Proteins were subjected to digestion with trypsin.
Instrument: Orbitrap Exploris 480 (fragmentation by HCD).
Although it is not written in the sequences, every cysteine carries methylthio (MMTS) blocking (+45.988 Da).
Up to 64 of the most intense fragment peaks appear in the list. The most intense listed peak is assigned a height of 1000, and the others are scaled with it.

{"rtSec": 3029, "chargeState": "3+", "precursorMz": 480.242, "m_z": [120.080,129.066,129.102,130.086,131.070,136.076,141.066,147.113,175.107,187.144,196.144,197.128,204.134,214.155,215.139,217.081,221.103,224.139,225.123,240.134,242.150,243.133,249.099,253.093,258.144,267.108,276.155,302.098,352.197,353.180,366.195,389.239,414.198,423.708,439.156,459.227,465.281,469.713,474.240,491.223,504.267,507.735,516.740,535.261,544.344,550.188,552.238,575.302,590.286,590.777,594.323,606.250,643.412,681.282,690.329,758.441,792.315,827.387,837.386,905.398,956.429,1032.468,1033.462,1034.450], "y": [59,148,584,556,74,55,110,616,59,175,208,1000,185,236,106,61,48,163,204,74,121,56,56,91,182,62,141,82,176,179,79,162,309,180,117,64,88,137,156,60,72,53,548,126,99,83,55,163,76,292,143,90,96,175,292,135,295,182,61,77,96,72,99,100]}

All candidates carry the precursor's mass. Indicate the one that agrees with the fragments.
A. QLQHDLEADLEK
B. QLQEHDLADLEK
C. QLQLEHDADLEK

The answer is C. The matched b and y ions number 7 for A, 7 for B and 11 for C.

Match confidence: firm
Matched peaks:
m/z 147.113: y1
m/z 276.155: y2
m/z 389.239: y3
m/z 504.267: y4
m/z 575.302: y5
m/z 690.329: y6
m/z 827.387: y7
m/z 414.198: y7²⁺
m/z 956.429: y8
m/z 535.261: y9²⁺
m/z 242.150: b2
m/z 129.102: y1-H2O
m/z 130.086: y1-NH3
m/z 258.144: y2-H2O
m/z 469.713: y8-H2O²⁺
m/z 590.286: y10-H2O²⁺
m/z 590.777: y10-NH3²⁺
m/z 224.139: b2-H2O
m/z 225.123: b2-NH3
m/z 352.197: b3-H2O
m/z 353.180: b3-NH3
m/z 465.281: b4-H2O
m/z 594.323: b5-H2O
m/z 366.195: b6-H2O²⁺
m/z 423.708: b7-H2O²⁺
m/z 459.227: b8-H2O²⁺
m/z 1032.468: b9-H2O
m/z 1033.462: b9-NH3
m/z 516.740: b9-H2O²⁺
m/z 214.155: a2
m/z 474.240: precursor-H2O³⁺
m/z 215.139: int(LE-CO)
m/z 243.133: int(LE)
m/z 249.099: int(EH-H2O)
m/z 253.093: int(HD)
m/z 267.108: int(EH)
m/z 302.098: int(DAD)
m/z 439.156: int(HDAD)